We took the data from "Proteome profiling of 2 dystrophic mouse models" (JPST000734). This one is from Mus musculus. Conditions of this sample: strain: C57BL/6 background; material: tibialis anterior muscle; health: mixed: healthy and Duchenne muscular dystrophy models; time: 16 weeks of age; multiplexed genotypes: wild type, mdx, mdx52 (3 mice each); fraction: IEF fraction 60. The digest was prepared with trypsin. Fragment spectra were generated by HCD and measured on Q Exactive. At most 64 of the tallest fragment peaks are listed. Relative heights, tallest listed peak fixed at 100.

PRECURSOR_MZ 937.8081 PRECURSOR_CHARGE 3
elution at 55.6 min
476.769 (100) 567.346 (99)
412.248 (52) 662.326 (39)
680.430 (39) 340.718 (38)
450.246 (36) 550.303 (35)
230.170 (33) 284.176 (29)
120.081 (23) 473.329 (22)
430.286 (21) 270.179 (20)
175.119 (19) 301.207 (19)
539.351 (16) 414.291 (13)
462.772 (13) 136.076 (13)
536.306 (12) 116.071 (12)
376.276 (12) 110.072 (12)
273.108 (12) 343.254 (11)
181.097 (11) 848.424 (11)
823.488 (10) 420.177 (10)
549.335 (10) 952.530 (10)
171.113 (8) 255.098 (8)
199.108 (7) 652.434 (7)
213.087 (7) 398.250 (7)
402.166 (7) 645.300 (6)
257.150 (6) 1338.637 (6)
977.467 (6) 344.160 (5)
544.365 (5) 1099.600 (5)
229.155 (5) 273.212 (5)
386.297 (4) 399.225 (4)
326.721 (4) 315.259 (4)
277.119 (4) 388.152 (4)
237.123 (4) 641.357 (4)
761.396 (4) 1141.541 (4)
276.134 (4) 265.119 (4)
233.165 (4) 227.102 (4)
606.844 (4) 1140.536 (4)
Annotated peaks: immonium H at 110.072 | immonium F at 120.081 | immonium Y at 136.076 | internal PT-CO at 171.113 | y1 at 175.119 | internal PT-H2O at 181.097 | internal PT at 199.108 | internal PD at 213.087 | internal IE(+14.02)-CO at 229.155 | intact tag at 230.170 | internal TY-CO at 237.123 | internal E(+14.02)E-H2O at 255.098 | internal IE(+14.02) at 257.150 | internal TY at 265.119 | internal E(+14.02)E at 273.108 | internal FQ at 276.134 | internal EF at 277.119 | b3(2+) at 284.176 | a1 at 315.259 | b4(2+) at 340.718 | b1 at 343.254 | internal E(+14.02)EF-H2O at 402.166 | b5(2+) at 412.248 | internal E(+14.02)EF at 420.177 | b2 at 430.286 | y3 at 450.246 | b6(2+) at 476.769 | a3 at 539.351 | b3-H2O at 549.335 | b7(2+) at 550.303 | b3 at 567.346 | b8(2+) at 606.844 | b9-H2O(2+) at 641.357 | y5-NH3 at 645.300 | a4 at 652.434 | y5 at 662.326 | b4 at 680.430 | y6 at 761.396 | b5 at 823.488 | y7 at 848.424 | b6 at 952.530 | y8 at 977.467 | b7 at 1099.600 | y9 at 1140.536 | y9 iso1 at 1141.541 | y11 at 1338.637
Peptide: (+229.16)-LSHIE(+14.02)EFISSSPTYESVPDFQR
Chance of being right: 0.90
Other candidates: none close
Mods: a TMT 6/10/11-plex tag on the N-terminus and methylation on E5
Molecular formula: C124[13C]4H192N29[15N]O41
Precursor error: +2.1 ppm
Bond coverage: 16 of 21
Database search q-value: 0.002
Protein match: AMP deaminase 1 (Ampd1, Q3V1D3)
Precursor neutral mass: 2810.402 Da
Order not shown by the fragments: P12-T13, P18-D19, F20-Q21